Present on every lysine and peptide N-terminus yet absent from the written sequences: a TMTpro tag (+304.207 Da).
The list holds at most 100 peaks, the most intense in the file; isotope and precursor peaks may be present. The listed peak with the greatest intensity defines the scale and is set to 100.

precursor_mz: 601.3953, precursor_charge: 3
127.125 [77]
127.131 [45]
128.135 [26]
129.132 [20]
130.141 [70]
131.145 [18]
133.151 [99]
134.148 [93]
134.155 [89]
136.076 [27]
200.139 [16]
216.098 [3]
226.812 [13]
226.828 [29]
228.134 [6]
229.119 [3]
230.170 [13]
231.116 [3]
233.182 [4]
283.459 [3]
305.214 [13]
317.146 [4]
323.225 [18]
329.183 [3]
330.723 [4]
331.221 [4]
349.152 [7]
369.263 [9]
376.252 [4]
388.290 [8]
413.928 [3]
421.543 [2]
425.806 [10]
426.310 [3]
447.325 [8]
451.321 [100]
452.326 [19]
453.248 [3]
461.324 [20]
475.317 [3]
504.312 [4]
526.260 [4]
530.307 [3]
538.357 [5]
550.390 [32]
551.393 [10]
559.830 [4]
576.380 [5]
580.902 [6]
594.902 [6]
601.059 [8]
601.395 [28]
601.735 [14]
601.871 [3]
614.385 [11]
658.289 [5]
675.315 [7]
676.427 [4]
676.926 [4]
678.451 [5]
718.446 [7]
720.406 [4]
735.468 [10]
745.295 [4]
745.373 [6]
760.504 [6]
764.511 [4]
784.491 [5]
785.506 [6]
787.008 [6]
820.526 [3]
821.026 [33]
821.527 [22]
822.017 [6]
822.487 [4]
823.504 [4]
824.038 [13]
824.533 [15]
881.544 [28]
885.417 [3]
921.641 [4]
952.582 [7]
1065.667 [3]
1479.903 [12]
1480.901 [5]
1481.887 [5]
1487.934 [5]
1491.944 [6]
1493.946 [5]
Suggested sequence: KIAPGLYK - 99%
Molecular formula: C67[13C]21H147N13[15N]6O19 | Calculated mass: 1801.1647 Da | Error: -0.4 ppm | Matched intensity: 65% | Bonds covered: 7 of 7 | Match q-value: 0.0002
What each peak is: 127.125 tag reporter; 127.131 tag reporter; 128.135 tag reporter; 129.132 tag reporter; 130.141 tag reporter; 131.145 tag reporter; 133.151 tag reporter; 134.148 tag reporter; 134.155 tag reporter; 136.076 Y immonium; 305.214 tag ion; 369.263 b1 2+; 425.806 b2 2+; 426.310 b2 2+ isotope; 451.321 y1; 452.326 y1 isotope; 461.324 b3 2+; 538.357 b5 2+; 594.902 b6 2+; 601.395 parent 3+; 601.735 parent 3+ isotope; 614.385 y2; 784.491 y4; 881.544 y5; 921.641 b3; 952.582 y6; 1065.667 y7

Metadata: The proteins were cleaved with trypsin. The instrument was Orbitrap Fusion Lumos.